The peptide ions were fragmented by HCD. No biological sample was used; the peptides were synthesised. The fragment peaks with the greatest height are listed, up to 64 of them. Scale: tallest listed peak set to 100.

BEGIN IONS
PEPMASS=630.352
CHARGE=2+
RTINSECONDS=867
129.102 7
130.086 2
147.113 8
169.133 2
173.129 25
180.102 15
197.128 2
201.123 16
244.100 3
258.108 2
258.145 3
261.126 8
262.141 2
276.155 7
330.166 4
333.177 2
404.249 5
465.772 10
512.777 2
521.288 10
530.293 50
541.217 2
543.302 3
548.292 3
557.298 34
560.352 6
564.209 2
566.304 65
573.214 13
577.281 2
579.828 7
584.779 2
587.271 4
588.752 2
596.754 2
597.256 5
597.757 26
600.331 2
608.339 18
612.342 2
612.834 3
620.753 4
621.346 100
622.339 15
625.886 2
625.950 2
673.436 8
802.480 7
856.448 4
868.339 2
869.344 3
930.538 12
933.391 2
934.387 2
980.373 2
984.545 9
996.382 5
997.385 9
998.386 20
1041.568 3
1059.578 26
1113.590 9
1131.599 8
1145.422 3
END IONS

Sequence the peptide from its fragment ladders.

Converting the precursor at m/z 630.352 (2+) to neutral mass gives 1258.689 Da.

y ladder from the C-terminus, baseline water + proton = 19.018:
y1 147.113: +128.095 = K
y2 276.155: +129.042 = E
y3 404.249: +128.094 = K
y4 560.352: +156.103 = R
y5 673.436: +113.084 = L/I
y6 802.480: +129.044 = E
y7 930.538: +128.058 = Q
y8 1059.578: +129.040 = E
Mass difference, last y ion to MH+: 200.12 = a gap that could be L/I + S, or T + V

With a proton (1.007) as the starting point, the b ladder from the N-terminus reads:
b2 201.123: +200.116 = a gap that could be L/I + S, or T + V
b3 330.166: +129.043 = E
b5 587.271: +257.105 = a gap that could be A + W, or E + Q
b7 856.448: +269.177 = a gap that could be L/I + R
b8 984.545: +128.097 = K
b9 1113.590: +129.045 = E
The gap from the last b ion to the whole peptide (MH+, less water) is 128.10, which corresponds to K

What the steps support is (200.116 Da)EQELRKEK; they leave the rest open. Read L as L or I.

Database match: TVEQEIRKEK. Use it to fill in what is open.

200.116 Da is TV, whose residues add up to 200.116.
Total: 1258.688 Da calculated, 1258.689 Da from the precursor.

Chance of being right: 99%
Labelled peaks: 147.11 = y1, 276.16 = y2, 404.25 = y3, 560.35 = y4, 673.44 = y5, 802.48 = y6, 930.54 = y7, 465.77 = y7 2+, 1059.58 = y8, 530.29 = y8 2+, 579.83 = y9 2+, 201.12 = b2, 330.17 = b3, 587.27 = b5, 856.45 = b7, 984.55 = b8, 1113.59 = b9, 557.30 = b9 2+, 129.10 = y1-H2O, 130.09 = y1-NH3, 258.15 = y2-H2O, 1041.57 = y8-H2O, 521.29 = y8-H2O 2+, 548.29 = b9-H2O 2+, 173.13 = a2, 621.35 = precursor-H2O 2+, 258.11 = int(EQ)